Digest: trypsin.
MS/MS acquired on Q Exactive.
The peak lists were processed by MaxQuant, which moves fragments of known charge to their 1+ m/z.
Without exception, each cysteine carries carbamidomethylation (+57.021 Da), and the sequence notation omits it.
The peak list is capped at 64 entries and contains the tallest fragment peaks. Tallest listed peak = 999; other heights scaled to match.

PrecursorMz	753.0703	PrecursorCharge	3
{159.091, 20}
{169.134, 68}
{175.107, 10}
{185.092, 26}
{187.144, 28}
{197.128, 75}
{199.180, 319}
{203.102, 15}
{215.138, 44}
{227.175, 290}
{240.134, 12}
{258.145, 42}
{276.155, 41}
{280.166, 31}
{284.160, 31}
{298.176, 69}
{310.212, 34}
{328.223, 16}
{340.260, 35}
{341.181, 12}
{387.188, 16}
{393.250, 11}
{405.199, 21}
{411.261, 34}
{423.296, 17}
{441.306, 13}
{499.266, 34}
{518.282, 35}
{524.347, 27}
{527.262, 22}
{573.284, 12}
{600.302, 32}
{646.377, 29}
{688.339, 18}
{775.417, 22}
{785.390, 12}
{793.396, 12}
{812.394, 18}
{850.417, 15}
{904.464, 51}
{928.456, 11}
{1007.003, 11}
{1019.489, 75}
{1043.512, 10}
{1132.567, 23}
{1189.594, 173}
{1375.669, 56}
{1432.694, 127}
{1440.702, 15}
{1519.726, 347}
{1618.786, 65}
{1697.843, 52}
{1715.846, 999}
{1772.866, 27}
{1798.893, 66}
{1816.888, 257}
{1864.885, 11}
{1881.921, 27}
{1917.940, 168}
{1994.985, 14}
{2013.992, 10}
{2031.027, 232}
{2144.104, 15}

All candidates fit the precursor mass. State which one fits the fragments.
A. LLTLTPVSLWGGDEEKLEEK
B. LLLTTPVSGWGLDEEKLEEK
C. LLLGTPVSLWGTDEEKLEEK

B
b and y ions matched in the spectrum: 18 for A, 23 for B and 13 for C.

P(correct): 99%
Assignments: [(1715.846, "y15"), (1519.726, "y13"), (199.180, "a2"), (227.175, "b2"), (1816.888, "y16"), (2031.027, "y18"), (1189.594, "y10"), (1917.940, "y17"), (1432.694, "y12"), (1019.489, "y8"), (197.128, "internal PV"), (298.176, "internal TPV"), (169.134, "internal PV-28"), (1798.893, "y16-18"), (1618.786, "y14"), (1375.669, "y11"), (1697.843, "y15-18"), (904.464, "y7"), (215.138, "internal LT"), (258.145, "y2-18"), (276.155, "y2"), (340.260, "b3"), (518.282, "y4"), (310.212, "internal LLT-18"), (280.166, "internal TPV-18"), (284.160, "internal PVS"), (646.377, "y5"), (187.144, "internal LT-28"), (524.347, "b5-18"), (1132.567, "y9"), (775.417, "y6"), (527.262, "internal PVSGW"), (405.199, "y3"), (159.091, "immonium W"), (688.339, "y11^2+"), (423.296, "b4-18"), (387.188, "y3-18"), (328.223, "internal LLT"), (2144.104, "y19"), (203.102, "y3^2+"), (441.306, "b4"), (341.181, "internal PVSG"), (1007.003, "y18-18^2+"), (2013.992, "y18-17")]